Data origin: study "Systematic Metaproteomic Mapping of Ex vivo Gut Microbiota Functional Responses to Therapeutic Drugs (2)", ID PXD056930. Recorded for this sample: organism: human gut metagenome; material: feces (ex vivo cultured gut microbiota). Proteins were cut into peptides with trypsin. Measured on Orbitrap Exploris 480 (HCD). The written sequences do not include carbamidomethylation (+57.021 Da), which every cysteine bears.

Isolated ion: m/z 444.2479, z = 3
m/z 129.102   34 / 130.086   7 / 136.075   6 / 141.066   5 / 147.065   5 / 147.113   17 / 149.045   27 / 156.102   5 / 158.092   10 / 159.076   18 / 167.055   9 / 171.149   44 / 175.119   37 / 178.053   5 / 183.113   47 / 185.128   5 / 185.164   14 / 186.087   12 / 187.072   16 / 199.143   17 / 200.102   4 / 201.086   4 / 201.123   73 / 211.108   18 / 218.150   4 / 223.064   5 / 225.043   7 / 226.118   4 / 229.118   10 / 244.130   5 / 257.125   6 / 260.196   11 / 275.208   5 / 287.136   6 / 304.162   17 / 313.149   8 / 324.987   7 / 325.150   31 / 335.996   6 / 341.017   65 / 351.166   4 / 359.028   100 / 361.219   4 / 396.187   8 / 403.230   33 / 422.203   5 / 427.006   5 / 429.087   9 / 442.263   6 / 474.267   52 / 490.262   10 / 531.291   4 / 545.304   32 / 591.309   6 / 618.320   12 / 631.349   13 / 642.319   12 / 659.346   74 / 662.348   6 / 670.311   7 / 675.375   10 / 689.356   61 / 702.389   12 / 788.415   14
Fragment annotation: {"y1+": 147.113, "y2+": 275.208, "y5+": 591.309, "y6+": 662.348, "b4+": 442.263, "y1-H2O+": 129.102, "y1-NH3+": 130.086, "y4-NH3++": 244.130}
Candidates: {"KIEALNASNDKK": "75%", "KKDGDLSIAVER": "15%", "other": "10%"}